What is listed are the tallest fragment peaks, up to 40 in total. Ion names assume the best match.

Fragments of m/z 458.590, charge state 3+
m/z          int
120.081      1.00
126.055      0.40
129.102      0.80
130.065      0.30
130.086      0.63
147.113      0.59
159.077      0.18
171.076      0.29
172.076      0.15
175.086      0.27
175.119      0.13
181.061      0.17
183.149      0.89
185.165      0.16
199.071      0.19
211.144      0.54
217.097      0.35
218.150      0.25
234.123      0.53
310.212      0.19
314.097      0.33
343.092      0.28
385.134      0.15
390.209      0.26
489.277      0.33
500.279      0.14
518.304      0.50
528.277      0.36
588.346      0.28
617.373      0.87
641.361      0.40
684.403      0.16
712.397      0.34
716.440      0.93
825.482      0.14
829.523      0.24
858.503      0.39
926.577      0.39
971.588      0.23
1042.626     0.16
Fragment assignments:
y1: 147.113
y4: 518.304
y5: 617.373
y6: 716.440
y7: 829.523
y8: 926.577
y1-H2O: 129.102
y1-NH3: 130.086
a2: 234.123
internal-PIV: 310.212
imm(F): 120.081
Peptide candidates: {"NFDAPIVVTNRK": 0.99}
Modifications: none | Calculated monoisotopic mass: 1372.7463 Da | Bonds covered: 6 of 11 | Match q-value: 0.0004 | Source protein: UDP-glucose 6-dehydrogenase (BG04_3430, A0A0B6AK39) | Position in protein: 185-196 | Taxon: Priestia megaterium | Neutral mass: 1372.748 Da | Order taken from the database: N1-A4, T9-R11

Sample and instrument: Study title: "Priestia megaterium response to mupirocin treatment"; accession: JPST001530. Sampled organism(s): Priestia megaterium NBRC 15308 = ATCC 14581. Sample details: strain: NBRC 15308 (ATCC 14581). The peptides result from digestion with trypsin. MS used: Q Exactive.